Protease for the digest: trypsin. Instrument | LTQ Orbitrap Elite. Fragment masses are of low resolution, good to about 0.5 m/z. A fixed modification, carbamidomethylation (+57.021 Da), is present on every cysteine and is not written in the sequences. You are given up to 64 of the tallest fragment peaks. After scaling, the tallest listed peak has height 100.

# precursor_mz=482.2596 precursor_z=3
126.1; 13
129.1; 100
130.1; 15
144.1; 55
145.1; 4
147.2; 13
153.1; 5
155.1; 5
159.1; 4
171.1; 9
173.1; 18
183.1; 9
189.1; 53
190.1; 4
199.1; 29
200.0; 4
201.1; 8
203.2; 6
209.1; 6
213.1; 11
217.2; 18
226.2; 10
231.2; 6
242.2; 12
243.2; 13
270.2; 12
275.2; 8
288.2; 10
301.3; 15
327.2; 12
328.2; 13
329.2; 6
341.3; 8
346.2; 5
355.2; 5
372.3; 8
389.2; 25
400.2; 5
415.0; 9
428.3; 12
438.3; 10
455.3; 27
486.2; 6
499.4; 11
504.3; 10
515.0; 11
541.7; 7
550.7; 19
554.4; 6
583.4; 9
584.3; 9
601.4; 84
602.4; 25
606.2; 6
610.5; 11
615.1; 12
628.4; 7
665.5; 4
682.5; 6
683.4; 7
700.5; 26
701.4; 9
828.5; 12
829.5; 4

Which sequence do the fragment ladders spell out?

Precursor m/z 482.2596, charge 3+, neutral mass 1443.757 Da.

Starting from water plus a proton (19.018), the y series reads from the C-terminus:
y1 147.2: +128.2 = K/Q
y2 275.2: +128.0 = K/Q
y3 389.2: +114.0 = N
y4 504.3: +115.1 = D
y5 601.4: +97.1 = P
y6 700.5: +99.1 = V
y7 828.5: +128.0 = K/Q
The last y ion falls 616.3 short of MH+, which corresponds to a gap, left open

From the N-terminus, the b series, with one proton (1.007) as its origin:
b2 217.2: +216.2 = a gap that may be D + T, or E + S (this step gives no order)
b3 346.2: +129.0 = E

Across the two ladders, b 346.2 to the complement of y 828.5: 271.1 = a gap that may be D + R (this step gives no order)

Together the steps give <gap 216.2>E<gap 271.1>(K/Q)VPDN(K/Q)(K/Q), with each open stretch written as its mass.

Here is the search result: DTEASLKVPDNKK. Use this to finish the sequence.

216.2: DT, 216.075 by calculation
271.1: ASL, 271.153 by calculation
Whole peptide: calculated 1443.757 Da, measured 1443.757.

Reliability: 99%
Peak identities: 129.1 -> y1-H2O, 147.2 -> y1, 189.1 -> a2, 199.1 -> b2-H2O, 217.2 -> b2, 275.2 -> y2, 301.3 -> y5^2+, 328.2 -> b3-H2O, 346.2 -> b3, 372.3 -> y3-NH3, 389.2 -> y3, 415.0 -> y7^2+, 486.2 -> b5-H2O, 504.3 -> y4, 515.0 -> y9^2+, 550.7 -> y10^2+, 583.4 -> y5-H2O, 584.3 -> y5-NH3, 601.4 -> y5, 602.4 -> y5 13C, 615.1 -> y11^2+, 665.5 -> y12^2+, 682.5 -> y6-H2O, 683.4 -> y6-NH3, 700.5 -> y6, 701.4 -> y6 13C, 828.5 -> y7, 829.5 -> y7 13C